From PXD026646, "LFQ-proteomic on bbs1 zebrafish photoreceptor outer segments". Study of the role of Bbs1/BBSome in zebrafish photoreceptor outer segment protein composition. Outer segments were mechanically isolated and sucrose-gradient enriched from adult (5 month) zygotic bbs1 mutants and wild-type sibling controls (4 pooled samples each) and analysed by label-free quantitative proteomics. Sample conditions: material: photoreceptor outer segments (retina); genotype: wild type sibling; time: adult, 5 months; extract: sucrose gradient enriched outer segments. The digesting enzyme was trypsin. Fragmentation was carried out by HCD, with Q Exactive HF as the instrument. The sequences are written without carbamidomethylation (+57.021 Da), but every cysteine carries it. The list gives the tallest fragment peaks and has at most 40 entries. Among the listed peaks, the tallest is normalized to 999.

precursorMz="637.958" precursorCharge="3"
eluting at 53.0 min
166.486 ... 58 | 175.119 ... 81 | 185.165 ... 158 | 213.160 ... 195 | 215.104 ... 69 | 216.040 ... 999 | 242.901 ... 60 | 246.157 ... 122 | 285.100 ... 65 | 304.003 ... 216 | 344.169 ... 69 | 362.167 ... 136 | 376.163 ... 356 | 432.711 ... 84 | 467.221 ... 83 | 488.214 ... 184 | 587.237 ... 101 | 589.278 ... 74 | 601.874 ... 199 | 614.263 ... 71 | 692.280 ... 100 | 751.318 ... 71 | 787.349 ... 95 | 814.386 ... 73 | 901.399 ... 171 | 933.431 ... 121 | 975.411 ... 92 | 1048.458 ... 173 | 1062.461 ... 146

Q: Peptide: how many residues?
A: Length: 15 residues.

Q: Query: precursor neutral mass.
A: 1910.852 Da, from (m/z − 1.00728) × 3.

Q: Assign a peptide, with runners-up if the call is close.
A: M[Oxidation]HESLHLFNSICN[Deamidated]HR (confidence 0.90)

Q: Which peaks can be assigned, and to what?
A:
b6++ 376.163
y8 1048.458
y7 901.399
y4 587.237
y6 787.349
b7++ 432.711
y1 175.119
y13++ 814.386
b5 614.263
b6 751.318
b2 285.100

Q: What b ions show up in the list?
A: b2, b5, b6 and b7.

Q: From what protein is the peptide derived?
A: Guanine nucleotide-binding protein G(T) subunit alpha-2 isoform X1 (gnat2, A0AC58G638), residues 243 to 257; number of other genes with the same peptide: 1.

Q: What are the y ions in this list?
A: y1, y4, y6, y7, y8 and y13.

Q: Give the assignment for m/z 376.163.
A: The ion at m/z 376.163 is b6++, corresponding to the first 6 residues (MHESLH), charge 2+.